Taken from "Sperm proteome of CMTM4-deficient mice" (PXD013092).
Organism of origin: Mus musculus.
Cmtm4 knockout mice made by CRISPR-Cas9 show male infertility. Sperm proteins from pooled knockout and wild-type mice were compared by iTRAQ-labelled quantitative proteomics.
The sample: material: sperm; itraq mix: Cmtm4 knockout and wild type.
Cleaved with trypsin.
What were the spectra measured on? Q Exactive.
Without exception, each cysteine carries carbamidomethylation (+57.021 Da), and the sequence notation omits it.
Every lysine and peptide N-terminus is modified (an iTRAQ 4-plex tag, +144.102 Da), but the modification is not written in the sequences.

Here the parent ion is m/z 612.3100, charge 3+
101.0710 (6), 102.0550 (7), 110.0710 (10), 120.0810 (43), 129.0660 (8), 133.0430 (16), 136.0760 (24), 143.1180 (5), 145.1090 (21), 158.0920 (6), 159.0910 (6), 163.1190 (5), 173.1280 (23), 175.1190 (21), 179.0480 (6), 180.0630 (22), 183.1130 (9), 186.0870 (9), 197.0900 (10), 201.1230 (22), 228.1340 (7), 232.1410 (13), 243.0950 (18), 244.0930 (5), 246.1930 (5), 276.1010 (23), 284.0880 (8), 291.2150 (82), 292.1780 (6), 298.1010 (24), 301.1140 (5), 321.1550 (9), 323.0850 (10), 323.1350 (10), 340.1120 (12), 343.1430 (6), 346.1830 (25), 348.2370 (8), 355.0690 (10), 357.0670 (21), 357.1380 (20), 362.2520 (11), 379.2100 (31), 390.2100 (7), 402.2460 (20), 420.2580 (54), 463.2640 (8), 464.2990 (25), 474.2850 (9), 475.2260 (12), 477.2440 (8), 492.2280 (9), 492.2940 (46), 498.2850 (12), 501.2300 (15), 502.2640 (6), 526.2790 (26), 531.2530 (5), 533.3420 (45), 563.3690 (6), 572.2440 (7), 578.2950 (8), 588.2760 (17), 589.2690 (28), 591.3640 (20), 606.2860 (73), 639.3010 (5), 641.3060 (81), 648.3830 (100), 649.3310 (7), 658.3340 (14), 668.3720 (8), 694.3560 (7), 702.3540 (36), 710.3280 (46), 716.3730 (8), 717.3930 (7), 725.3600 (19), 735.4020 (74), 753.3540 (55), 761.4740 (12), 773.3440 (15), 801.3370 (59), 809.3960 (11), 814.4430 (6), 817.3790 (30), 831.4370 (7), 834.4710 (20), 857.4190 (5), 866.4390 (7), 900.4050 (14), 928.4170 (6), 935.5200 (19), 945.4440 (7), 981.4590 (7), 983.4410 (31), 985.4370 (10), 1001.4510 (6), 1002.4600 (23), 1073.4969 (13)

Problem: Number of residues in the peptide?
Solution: Number of residues: 13.

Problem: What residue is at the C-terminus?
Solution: Lysine, K.

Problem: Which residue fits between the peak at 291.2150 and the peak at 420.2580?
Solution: The match is glutamate (E): gap 129.0430, residue mass 129.0426.

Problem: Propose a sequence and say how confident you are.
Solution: SFFDCVTVSDIEK
Reliability: high, 99%

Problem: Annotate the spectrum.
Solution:
y1 291.2150
y2 420.2580
y3 533.3420
y5 735.4020
y6 834.4710
y7 935.5200
b1 232.1410
b2 379.2100
b3 526.2790
b4 641.3060
b5 801.3370
b6 900.4050
b7 1001.4510
y2-H2O 402.2460
y5-H2O 717.3930
b7-H2O 983.4410
a3 498.2850
a5 773.3440
immonium E 102.0550
immonium F 120.0810
immonium C(cam) 133.0430
tag ion 145.1090

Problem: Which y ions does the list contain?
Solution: y1, y2, y3, y5, y6 and y7.

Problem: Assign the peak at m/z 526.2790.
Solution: m/z 526.2790 is identified as b3, representing the first 3 residues (SFF), charge 1+.

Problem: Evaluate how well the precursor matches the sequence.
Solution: A theoretical m/z of 612.3094 puts the error at +1.1 ppm.